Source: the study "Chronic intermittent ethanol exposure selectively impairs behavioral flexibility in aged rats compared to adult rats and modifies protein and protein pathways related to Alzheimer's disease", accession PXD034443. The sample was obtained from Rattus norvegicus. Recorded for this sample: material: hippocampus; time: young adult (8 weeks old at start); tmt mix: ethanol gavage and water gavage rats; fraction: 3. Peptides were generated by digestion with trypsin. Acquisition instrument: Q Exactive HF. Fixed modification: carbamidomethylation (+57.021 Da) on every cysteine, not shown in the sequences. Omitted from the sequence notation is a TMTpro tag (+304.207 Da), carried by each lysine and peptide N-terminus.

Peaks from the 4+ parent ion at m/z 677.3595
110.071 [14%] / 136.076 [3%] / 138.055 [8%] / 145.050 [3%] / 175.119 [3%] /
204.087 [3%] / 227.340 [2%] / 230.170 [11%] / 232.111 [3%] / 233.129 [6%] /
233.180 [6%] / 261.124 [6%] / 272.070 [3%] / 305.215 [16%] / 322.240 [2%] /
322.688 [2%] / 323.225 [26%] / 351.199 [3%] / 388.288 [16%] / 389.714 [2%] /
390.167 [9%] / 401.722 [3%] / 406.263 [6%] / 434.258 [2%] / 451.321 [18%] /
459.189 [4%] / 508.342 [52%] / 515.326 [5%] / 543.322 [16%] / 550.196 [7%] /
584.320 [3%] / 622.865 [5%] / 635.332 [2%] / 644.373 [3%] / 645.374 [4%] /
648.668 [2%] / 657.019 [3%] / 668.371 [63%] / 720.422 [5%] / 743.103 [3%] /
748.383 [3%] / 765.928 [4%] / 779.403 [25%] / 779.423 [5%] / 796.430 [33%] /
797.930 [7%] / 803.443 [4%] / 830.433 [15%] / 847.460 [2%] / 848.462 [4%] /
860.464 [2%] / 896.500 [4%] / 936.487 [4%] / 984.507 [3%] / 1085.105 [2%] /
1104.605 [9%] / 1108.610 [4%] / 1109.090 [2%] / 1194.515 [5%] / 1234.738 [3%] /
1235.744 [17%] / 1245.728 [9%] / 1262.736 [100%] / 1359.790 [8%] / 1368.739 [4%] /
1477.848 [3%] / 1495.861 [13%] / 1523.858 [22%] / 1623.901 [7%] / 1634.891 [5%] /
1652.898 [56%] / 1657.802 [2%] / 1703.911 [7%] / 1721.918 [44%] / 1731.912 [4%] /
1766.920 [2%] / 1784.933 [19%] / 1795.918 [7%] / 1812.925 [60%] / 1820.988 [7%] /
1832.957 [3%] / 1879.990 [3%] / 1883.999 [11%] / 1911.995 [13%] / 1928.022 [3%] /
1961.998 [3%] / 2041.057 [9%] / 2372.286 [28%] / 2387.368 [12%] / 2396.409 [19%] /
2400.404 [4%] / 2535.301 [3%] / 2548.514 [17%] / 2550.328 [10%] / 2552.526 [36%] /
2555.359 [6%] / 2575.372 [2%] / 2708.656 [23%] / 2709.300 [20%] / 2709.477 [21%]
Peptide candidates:
1. THTGEKPYECVQCGK 99%
Modified residues: only the fixed ones
Molecular formula: C98[13C]21H191N25[15N]6O35S2
Explained intensity: 36%
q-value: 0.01
Residues the ladder does not order: Y8-V11
Annotation: b6 at 1262.736 | y3 at 668.371 | y2 at 508.342 | y4 at 796.430 | y4-NH3 at 779.403 | y1 at 451.321 | whole tag at 305.215 | b2 at 543.322 | b5 at 830.433 | Imm-H at 110.071 | int(PYE) at 390.167 | b7 at 1359.790 | int(PYEC) at 550.196 | b1 at 406.263 | a2 at 515.326 | int(TGEK) at 720.422 | b6-H2O²⁺ at 622.865 | a6 at 1234.738 | Imm-Y at 136.076 | b3 at 644.373 | b4²⁺ at 351.199 | b3²⁺ at 322.688